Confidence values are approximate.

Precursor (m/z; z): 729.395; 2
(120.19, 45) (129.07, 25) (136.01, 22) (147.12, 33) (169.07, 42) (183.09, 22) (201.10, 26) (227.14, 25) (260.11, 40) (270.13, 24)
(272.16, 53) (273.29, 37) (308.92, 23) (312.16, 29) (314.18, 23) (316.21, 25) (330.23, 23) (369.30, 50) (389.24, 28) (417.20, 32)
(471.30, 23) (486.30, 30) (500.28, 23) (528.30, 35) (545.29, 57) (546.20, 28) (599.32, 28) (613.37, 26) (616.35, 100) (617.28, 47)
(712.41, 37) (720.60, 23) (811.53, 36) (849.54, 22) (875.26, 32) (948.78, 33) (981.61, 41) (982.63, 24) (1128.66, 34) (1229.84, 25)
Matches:
* MPTFGLSLLEPRP (0.99)
Chemical formula: C67H108N16O18S; Calculated mass: 1456.7748 Da; Intensity explained: 31%; Cleavages seen: 6 of 12; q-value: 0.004; Protein: Periaxin (Prx, O55103); Residues: 393-405; Taxon: Mus musculus; Measured neutral mass: 1456.775 Da; Specificity: one end was not made by the enzyme
Peak labels: immonium F = 120.19 | a2 = 201.10 | y2 = 272.16 | b3-H2O = 312.16 | b3 = 330.23 | y3 = 369.30 | p-H2O++ = 720.60 | y7 = 811.53 | y9 = 981.61 | y9 13C = 982.63 | y10 = 1128.66 | y11 = 1229.84

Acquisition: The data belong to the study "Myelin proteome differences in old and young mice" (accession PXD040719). Species: Mus musculus. The study asks how the peripheral nerve myelin proteome changes with ageing in mice. Myelin fractions were isolated from pooled sciatic nerves of young (2-3 months) and old (18 months) mice, with three pools per age, and analysed by label-free proteomics. The proteins were cleaved with trypsin. Instrument used: Orbitrap Fusion Lumos. Fragmentation used: HCD. Fragment m/z values are accurate only to about 0.5.